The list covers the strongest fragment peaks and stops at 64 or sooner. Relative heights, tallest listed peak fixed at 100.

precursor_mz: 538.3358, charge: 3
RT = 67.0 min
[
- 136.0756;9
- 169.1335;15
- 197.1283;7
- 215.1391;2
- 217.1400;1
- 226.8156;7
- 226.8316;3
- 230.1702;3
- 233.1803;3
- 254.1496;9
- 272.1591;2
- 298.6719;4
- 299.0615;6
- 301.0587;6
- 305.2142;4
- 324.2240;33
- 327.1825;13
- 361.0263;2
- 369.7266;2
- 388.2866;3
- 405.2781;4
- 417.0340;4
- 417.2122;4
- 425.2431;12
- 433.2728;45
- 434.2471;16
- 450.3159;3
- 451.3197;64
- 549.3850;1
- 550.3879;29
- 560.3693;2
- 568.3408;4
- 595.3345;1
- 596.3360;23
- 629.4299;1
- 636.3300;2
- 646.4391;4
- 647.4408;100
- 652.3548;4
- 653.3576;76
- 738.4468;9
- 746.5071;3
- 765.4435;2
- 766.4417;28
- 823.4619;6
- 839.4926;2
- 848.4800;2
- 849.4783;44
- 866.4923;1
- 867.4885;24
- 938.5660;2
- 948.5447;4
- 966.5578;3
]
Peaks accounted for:
- 451.3197: y1+ +K(+304.21)
- 550.3879: y2+ +V
- 647.4408: y3+ +P
- 324.2240: y3++
- 746.5071: y4+ +V
- 433.2728: b1+ +(+304.21)-Q
- 596.3360: b2+ +Y
- 653.3576: b3+ +G
- 766.4417: b4+ +I
- 867.4885: b5+ +T
- 966.5578: b6+ +V
- 629.4299: y3-H2O+
- 636.3300: b3-NH3+
- 849.4783: b5-H2O+
- 948.5447: b6-H2O+
- 405.2781: a1+
- 568.3408: a2+
- 738.4468: a4+
- 839.4926: a5+
- 938.5660: a6+
- 169.1335: int. VP-CO
- 197.1283: int. VP
- 215.1391: int. IT
- 254.1496: int. GIT-H2O
- 272.1591: int. GIT
- 136.0756: immonium Y
- 305.2142: tag ion
Rank 1: (+304.21)-QYGITVPVK(+304.21)
Conf.: almost certain, 99%
Chemical formula: C63[13C]14H127N13[15N]4O19
Matched intensity: 83%
Bond coverage: 8 of 8
Protein match: Similar to cell wall-associated protein wapA (Bd0109, Q6MRH5)
Precursor neutral mass: 1611.986 Da

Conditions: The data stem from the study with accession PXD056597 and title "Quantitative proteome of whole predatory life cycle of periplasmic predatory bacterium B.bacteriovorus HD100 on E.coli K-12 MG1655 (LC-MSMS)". Biological source: Bdellovibrio bacteriovorus HD100. Protein digestion was performed with trypsin. Data were collected on Orbitrap Fusion Lumos.